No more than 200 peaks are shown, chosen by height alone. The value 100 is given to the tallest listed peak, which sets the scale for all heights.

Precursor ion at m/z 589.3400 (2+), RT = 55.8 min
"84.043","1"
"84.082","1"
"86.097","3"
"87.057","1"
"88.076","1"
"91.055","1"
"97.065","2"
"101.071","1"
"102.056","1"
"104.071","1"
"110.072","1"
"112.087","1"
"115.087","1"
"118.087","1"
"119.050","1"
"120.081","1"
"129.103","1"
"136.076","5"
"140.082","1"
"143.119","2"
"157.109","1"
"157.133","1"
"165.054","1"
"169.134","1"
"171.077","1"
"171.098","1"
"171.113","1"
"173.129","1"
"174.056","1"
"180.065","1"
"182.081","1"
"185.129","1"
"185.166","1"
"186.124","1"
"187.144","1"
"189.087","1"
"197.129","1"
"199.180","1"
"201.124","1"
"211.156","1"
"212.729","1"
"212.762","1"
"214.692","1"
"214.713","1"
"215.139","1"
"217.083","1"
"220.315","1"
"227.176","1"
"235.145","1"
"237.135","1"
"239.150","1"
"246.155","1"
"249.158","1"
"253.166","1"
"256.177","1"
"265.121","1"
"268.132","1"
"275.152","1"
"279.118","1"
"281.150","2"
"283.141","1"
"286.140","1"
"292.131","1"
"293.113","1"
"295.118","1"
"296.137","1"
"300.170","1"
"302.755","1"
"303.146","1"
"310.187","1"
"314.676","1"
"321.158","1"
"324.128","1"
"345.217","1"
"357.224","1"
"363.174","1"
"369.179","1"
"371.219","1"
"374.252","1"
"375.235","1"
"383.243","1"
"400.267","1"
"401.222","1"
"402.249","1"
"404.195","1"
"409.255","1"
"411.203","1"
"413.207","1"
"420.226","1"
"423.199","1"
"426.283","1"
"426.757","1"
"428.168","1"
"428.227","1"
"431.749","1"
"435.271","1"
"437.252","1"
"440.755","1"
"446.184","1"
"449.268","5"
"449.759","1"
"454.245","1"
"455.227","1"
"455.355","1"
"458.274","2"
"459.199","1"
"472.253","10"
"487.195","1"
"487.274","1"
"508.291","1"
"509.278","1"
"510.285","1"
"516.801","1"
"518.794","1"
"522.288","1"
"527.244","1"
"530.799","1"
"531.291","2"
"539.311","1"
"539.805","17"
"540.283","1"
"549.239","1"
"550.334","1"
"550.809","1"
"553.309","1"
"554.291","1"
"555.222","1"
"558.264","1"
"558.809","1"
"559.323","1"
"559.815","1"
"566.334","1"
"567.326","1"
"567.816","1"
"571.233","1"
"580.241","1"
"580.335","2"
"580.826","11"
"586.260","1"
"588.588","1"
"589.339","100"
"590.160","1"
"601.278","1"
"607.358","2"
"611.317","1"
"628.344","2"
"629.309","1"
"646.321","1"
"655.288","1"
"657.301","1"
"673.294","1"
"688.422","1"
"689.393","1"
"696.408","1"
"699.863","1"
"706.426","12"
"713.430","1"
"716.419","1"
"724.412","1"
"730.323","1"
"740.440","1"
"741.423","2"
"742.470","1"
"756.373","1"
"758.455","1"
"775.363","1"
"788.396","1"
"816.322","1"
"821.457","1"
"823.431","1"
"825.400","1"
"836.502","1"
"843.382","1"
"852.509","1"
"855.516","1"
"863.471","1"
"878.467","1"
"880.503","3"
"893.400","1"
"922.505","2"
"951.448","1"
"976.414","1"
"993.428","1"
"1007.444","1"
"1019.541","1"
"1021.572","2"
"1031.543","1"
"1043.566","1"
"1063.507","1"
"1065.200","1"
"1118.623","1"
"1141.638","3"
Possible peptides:
1) RVTDVGIRYV - 99%
Modified residues: none; Calculated mass: 1176.6615 Da; Precursor mass error: +3.3 ppm; Share of listed intensity explained: 74%; Cleavages seen: 9 of 9; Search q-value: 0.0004; Measured neutral mass: 1176.665 Da; Order not shown by the fragments: none
Explained peaks: 86.10 is immonium L/I; 112.09 is immonium R-NH3; 118.09 is y1; 136.08 is immonium Y; 143.12 is GI-CO internal; 171.11 is GI internal; 173.13 is VT-CO internal; 189.09 is TD-CO internal; 201.12 is VT internal; 217.08 is TD internal; 239.15 is b2-NH3; 256.18 is b2; 281.15 is y2; 314.68 is b6++; 357.22 is b3; 371.22 is b7++; 420.23 is y3-NH3; 426.28 is VGIR internal; 437.25 is y3; 440.76 is b8-NH3++; 449.27 is b8++; 454.25 is b4-H2O; 455.23 is b4-NH3; 472.25 is b4; 522.29 is b9-NH3++; 530.80 is b9++; 550.33 is y4; 553.31 is b5-H2O; 554.29 is b5-NH3; 580.34 is prec-H2O++; 580.83 is prec-NH3++; 589.34 is prec++; 607.36 is y5; 611.32 is b6-NH3; 628.34 is b6; 689.39 is y6-NH3; 706.43 is y6; 713.43 is a7; 741.42 is b7; 821.46 is y7; 880.50 is b8-NH3; 922.51 is y8; 1021.57 is y9; 1043.57 is b9-NH3

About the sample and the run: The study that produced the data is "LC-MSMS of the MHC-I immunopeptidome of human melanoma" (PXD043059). Biological source: Homo sapiens. Experimental condition: extract: MHC class I immunoprecipitated peptides. The peptides were analyzed without enzymatic digestion. Instrument for these spectra: orbitrap.